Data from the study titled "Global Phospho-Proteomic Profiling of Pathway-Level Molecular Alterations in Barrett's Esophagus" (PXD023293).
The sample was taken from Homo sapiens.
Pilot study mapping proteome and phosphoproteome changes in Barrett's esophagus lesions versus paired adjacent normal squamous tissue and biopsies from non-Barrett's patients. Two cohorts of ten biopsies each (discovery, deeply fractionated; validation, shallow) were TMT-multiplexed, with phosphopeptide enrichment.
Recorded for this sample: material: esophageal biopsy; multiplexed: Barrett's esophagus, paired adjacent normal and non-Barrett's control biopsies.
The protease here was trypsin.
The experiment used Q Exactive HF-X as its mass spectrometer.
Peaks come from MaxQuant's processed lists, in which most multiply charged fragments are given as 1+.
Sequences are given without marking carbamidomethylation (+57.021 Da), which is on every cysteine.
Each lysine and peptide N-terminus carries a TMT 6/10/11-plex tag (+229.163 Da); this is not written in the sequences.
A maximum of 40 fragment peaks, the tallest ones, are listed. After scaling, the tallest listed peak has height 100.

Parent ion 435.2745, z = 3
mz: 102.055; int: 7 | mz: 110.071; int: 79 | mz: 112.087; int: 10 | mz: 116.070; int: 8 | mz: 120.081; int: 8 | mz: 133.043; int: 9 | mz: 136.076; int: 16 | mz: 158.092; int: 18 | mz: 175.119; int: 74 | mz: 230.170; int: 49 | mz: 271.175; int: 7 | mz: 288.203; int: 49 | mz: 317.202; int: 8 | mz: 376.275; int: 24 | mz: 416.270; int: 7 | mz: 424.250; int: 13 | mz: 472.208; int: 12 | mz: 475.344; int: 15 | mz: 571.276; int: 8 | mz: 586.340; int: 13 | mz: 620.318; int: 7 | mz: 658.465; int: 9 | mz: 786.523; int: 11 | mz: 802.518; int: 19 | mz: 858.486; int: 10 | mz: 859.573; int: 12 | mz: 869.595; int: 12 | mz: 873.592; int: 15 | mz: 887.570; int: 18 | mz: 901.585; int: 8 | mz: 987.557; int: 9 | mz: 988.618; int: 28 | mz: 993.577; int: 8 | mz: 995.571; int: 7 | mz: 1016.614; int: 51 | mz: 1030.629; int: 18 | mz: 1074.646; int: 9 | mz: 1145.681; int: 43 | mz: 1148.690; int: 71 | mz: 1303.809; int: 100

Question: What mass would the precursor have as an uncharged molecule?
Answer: Using (m/z − 1.00728) × 3, the mass is 1302.802 Da.

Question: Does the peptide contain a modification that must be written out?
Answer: No, none.

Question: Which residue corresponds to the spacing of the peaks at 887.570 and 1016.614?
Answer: The distance between the peaks is 129.044, which fits the residue mass of glutamate (E), 129.043.

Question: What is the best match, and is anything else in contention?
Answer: AKQTELR - high, 98%

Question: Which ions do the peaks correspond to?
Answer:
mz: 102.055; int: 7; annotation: imm E | mz: 110.071; int: 79; annotation: ? | mz: 112.087; int: 10; annotation: imm R-NH3 | mz: 116.070; int: 8; annotation: ? | mz: 120.081; int: 8; annotation: ? | mz: 133.043; int: 9; annotation: ? | mz: 136.076; int: 16; annotation: ? | mz: 158.092; int: 18; annotation: y1-NH3 | mz: 175.119; int: 74; annotation: y1 | mz: 230.170; int: 49; annotation: cleaved tag | mz: 271.175; int: 7; annotation: y2-NH3 | mz: 288.203; int: 49; annotation: y2 | mz: 317.202; int: 8; annotation: ? | mz: 376.275; int: 24; annotation: ? | mz: 416.270; int: 7; annotation: ? | mz: 424.250; int: 13; annotation: ? | mz: 472.208; int: 12; annotation: ? | mz: 475.344; int: 15; annotation: ? | mz: 571.276; int: 8; annotation: ? | mz: 586.340; int: 13; annotation: ? | mz: 620.318; int: 7; annotation: ? | mz: 658.465; int: 9; annotation: b2 | mz: 786.523; int: 11; annotation: b3 | mz: 802.518; int: 19; annotation: ? | mz: 858.486; int: 10; annotation: ? | mz: 859.573; int: 12; annotation: a4 | mz: 869.595; int: 12; annotation: ? | mz: 873.592; int: 15; annotation: ? | mz: 887.570; int: 18; annotation: b4 | mz: 901.585; int: 8; annotation: ? | mz: 987.557; int: 9; annotation: ? | mz: 988.618; int: 28; annotation: a5 | mz: 993.577; int: 8; annotation: ? | mz: 995.571; int: 7; annotation: ? | mz: 1016.614; int: 51; annotation: b5 | mz: 1030.629; int: 18; annotation: ? | mz: 1074.646; int: 9; annotation: ? | mz: 1145.681; int: 43; annotation: ? | mz: 1148.690; int: 71; annotation: ? | mz: 1303.809; int: 100; annotation: precursor

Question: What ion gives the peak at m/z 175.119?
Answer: For m/z 175.119, the assignment is y1: the last residue (R), charge 1+.